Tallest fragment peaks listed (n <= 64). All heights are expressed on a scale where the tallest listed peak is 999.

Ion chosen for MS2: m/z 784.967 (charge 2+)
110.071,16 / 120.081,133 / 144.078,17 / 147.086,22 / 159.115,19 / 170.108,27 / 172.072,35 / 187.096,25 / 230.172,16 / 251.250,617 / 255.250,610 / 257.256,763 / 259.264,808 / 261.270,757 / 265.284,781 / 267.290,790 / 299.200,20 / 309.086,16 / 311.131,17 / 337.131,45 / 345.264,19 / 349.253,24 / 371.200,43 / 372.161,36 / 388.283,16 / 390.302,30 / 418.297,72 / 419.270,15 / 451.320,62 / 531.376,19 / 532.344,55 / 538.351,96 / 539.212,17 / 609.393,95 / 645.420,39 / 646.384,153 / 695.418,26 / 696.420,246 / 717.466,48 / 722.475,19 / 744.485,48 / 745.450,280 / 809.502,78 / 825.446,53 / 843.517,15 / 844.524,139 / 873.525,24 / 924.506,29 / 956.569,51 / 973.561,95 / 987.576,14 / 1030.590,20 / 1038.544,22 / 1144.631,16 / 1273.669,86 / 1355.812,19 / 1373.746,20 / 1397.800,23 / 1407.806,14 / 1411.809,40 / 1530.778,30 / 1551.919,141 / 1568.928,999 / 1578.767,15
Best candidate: [+304.2071]-LLNVENMK[+304.2071], 90%
Formula: C57[13C]14H123N13[15N]4O19S
Monoisotopic mass: 1567.9253 Da
Explained intensity: 16%
Bonds covered: 7 of 7
Organism: Cricetulus griseus
Observed mass: 1567.919 Da
Stretches of unproven order: none
Assigned peaks: 390.302 = a1+ | 418.297 = b1+ | 451.320 = y1+ | 531.376 = b2+ | 645.420 = b3+ | 744.485 = b4+ | 825.446 = y4+ | 873.525 = b5+ | 924.506 = y5+ | 987.576 = b6+ | 1038.544 = y6+ | 1568.928 = precursor+

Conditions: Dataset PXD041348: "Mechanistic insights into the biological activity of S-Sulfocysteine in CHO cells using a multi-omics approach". Taxonomy: Cricetulus griseus. The sample: run type: fraction series; strain: CHO-K1 GS; material: cells; extract: tryptic peptides, high pH reversed-phase fraction; fraction: fraction 3. The protease here was trypsin. The mass spectrometer used for acquisition was timsTOF Pro.